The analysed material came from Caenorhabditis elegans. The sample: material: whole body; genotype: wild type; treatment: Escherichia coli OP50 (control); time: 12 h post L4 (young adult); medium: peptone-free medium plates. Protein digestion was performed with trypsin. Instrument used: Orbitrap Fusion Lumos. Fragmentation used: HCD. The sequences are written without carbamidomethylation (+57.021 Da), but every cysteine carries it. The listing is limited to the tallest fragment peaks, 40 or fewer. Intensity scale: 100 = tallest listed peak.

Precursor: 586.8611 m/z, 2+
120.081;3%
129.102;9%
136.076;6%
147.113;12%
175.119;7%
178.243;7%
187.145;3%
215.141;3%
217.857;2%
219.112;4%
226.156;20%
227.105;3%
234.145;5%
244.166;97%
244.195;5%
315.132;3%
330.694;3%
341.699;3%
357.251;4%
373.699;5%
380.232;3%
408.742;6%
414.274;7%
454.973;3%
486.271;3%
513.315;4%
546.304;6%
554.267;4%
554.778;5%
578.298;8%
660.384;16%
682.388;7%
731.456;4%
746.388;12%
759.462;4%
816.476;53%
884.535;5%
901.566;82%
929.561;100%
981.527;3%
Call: RGTVVFVGLPK - high
Calculated mass: 1171.7077 Da | Explained intensity: 79% | Bonds covered: 6 of 10 | Observed mass: 1171.708 Da
Assignments: 147.11 -> y1, 244.17 -> y2, 357.25 -> y3, 414.27 -> y4, 513.32 -> b5, 660.38 -> b6, 330.69 -> b6++, 759.46 -> b7, 380.23 -> b7++, 816.48 -> b8, 408.74 -> b8++, 929.56 -> b9, 129.10 -> y1-H2O, 226.16 -> y2-H2O, 731.46 -> a7, 901.57 -> a9, 120.08 -> Imm-F